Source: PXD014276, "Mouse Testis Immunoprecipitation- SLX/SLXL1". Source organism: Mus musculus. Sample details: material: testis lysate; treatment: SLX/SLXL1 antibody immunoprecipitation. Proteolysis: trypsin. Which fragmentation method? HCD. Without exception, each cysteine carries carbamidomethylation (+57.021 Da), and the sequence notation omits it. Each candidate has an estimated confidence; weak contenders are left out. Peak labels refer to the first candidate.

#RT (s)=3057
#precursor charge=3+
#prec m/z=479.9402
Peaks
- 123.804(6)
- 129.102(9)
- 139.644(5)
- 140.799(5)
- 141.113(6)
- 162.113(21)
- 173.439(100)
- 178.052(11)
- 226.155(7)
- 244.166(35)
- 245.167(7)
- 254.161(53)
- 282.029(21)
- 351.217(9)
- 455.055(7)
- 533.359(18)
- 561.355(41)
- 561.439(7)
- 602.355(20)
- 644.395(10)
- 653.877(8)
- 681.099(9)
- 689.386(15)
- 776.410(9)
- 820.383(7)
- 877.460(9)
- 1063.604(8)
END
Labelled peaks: 244.166 y2+, 602.355 y6+, 689.386 y7+, 776.410 y8+, 877.460 y9+, 254.161 b2+, 351.217 b3+, 561.355 b5+, 129.102 y1-H2O+, 226.155 y2-H2O+, 644.395 b6-H2O+, 533.359 a5+
Call: RPPPLTSSSGTLPK (confident)
Calculated mass: 1436.7987 Da
Precursor error: +0.0 ppm
Explained intensity: 51%
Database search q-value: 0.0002
Precursor neutral mass: 1436.799 Da
Order not shown by the fragments: R1-P2, P4-L5, S9-L12, P13-K14